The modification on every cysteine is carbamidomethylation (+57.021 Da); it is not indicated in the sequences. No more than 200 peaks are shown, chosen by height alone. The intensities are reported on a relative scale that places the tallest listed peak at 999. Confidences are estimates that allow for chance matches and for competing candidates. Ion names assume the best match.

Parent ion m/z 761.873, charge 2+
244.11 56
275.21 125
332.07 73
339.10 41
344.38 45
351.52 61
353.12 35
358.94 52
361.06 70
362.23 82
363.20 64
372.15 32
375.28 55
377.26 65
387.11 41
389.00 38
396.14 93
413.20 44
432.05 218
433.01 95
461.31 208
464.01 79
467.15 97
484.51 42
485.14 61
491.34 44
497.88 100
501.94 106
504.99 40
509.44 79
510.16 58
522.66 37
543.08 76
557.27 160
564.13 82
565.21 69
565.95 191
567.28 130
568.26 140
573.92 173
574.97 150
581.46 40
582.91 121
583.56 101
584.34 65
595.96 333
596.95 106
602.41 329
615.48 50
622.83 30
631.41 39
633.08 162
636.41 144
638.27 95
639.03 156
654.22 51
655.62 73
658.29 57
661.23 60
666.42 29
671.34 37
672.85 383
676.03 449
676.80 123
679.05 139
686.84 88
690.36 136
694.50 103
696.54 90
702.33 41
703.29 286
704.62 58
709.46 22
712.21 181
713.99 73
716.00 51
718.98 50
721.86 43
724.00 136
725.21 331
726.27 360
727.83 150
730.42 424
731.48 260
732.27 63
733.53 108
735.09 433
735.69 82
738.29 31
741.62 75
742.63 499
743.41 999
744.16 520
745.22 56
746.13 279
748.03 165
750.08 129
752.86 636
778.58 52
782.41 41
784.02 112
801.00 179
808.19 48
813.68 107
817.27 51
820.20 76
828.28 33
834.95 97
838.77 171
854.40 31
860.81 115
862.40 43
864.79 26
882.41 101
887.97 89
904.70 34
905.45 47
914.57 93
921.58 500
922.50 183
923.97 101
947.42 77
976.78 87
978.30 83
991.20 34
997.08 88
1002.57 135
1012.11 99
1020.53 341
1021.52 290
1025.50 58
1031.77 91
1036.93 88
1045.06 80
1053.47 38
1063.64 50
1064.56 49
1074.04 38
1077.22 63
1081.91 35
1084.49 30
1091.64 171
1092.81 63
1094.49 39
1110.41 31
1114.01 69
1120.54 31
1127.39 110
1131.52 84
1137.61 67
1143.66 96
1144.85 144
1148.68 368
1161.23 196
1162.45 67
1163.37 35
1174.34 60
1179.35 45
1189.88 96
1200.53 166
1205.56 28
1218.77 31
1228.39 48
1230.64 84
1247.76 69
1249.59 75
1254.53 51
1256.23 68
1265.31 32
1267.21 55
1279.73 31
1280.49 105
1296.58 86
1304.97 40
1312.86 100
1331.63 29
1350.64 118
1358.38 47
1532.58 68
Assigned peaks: prec-H2O^2 (752.86), y8 (921.58), y13^2 (676.03), y11 (1148.68), y14^2 (726.27), y9 (1020.53), b7 (602.41), y7 (703.29), b5 (432.05), y5 (461.31), y8+i (922.50), y10 (1091.64), y6-NH3 (557.27), y9-H2O (1002.57), y3 (275.21), y13 (1350.64), b11-H2O (1143.66), b12-H2O (1230.64), y4 (362.23), y10+i (1092.81), b6-H2O (485.14), b4 (375.28)
Ranked matches:
  ATSDGAVW[Dioxidation]EIVSAGK (0.90)
Bond coverage: 10 of 14 | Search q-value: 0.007 | Source protein: MACPF domain-containing protein (KP509_30G052100, A0A8T2R2C8) | Location: 480-494 | Measured neutral mass: 1521.731 Da | Residues the ladder does not order: S3-D4, E9-I10, A13-K15

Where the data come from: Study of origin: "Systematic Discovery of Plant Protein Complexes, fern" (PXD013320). This one is from Ceratopteris richardii. Sample details: run type: fraction series; material: frond extract; extract: native extract, size exclusion chromatography. Enzyme: trypsin. Mass spectrometer used: Orbitrap Fusion. MS2 resolution: low (0.5 m/z tolerance).